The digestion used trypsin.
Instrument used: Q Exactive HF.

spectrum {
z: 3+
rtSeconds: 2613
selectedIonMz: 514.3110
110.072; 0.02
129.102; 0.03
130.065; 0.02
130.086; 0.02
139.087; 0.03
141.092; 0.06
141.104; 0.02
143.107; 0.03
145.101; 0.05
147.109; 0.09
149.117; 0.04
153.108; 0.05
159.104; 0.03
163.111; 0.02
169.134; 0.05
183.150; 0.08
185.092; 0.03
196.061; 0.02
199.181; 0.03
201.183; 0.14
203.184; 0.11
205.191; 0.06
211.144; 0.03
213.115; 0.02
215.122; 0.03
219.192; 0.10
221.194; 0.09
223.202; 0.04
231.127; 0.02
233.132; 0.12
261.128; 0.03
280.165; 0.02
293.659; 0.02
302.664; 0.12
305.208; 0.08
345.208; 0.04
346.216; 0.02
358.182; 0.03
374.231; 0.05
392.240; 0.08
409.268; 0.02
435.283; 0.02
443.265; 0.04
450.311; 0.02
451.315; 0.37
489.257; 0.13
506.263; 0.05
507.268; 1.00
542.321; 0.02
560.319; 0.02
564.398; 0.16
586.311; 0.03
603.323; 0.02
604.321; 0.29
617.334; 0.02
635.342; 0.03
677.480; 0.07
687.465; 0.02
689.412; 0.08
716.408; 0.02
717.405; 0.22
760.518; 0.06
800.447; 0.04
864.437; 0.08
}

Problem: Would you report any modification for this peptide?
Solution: Yes - an iTRAQ 8-plex tag on the N-terminus, oxidation on M5 and an iTRAQ 8-plex tag on K8.

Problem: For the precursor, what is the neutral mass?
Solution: Using (m/z − 1.00728) × 3, the mass is 1539.911 Da.

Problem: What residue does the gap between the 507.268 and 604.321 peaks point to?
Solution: Difference 97.053, in line with proline (P) (residue mass 97.053).

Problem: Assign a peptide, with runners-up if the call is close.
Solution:
#1 [+304.2054]-SDPIM[+15.9949]LLK[+304.2054] | 0.99

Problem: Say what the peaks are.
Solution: 507.27 b2+ | 451.32 y1+ | 604.32 b3+ | 717.41 b4+ | 564.40 y2+ | 489.26 b2-H2O+ | 305.21 cleaved tag | 392.24 b1+ | 183.15 int. PI-CO | 689.41 a4+ | 864.44 b5+ | 677.48 y3+ | 760.52 y4-CH4SO+ | 211.14 int. PI | 586.31 b3-H2O+